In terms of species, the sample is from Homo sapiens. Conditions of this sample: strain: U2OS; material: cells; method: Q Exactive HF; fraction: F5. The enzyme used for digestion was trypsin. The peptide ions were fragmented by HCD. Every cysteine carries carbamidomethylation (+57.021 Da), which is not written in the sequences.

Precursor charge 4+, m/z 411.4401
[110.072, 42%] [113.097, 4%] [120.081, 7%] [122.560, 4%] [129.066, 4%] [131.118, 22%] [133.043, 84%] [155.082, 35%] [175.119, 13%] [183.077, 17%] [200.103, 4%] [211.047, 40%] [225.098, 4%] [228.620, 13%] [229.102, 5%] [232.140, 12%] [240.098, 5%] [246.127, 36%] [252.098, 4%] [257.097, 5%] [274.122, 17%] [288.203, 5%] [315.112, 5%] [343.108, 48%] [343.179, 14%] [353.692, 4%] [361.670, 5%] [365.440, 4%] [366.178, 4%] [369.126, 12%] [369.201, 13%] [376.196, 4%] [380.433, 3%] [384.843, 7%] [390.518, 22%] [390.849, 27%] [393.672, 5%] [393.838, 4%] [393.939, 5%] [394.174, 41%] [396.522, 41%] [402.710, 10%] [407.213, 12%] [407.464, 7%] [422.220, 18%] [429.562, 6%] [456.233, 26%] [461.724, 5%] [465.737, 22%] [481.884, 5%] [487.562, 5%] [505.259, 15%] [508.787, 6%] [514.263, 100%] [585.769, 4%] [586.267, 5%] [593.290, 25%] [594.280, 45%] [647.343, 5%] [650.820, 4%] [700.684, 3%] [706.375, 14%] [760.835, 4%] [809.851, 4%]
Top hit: [Gln->pyro-Glu]-QACICPSHLHSHGR, 0.99
Chemical formula: C67H103N25O20S2 | Calculated mass: 1641.7253 Da | Backbone bonds with an ion: 12 of 13 | Source protein: Zinc finger protein 57 (ZNF57, Q68EA5) | Location: 175-188 | Taxon: Homo sapiens | Observed mass: 1641.731 Da | Stretches of unproven order: Q1-A2
Identified fragments: {"175.119": "y(1)", "232.140": "y(2)", "369.201": "y(3)", "456.233": "y(4)", "228.620": "y(4)++", "593.290": "y(5)", "706.375": "y(6)", "353.692": "y(6)++", "422.220": "y(7)++", "465.737": "y(8)++", "514.263": "y(9)++", "343.179": "y(9)+++", "594.280": "y(10)++", "396.522": "y(10)+++", "650.820": "y(11)++", "487.562": "y(12)+++", "183.077": "b(2)", "343.108": "b(3)", "505.259": "y(9)-H2O++", "585.769": "y(10)-NH3++", "155.082": "a(2)", "315.112": "a(3)", "225.098": "int SH", "246.127": "int CI-CO", "274.122": "int CI", "110.072": "Imm-H", "133.043": "Imm-C(cam)", "586.267": "y(10)-NH3++ iso1"}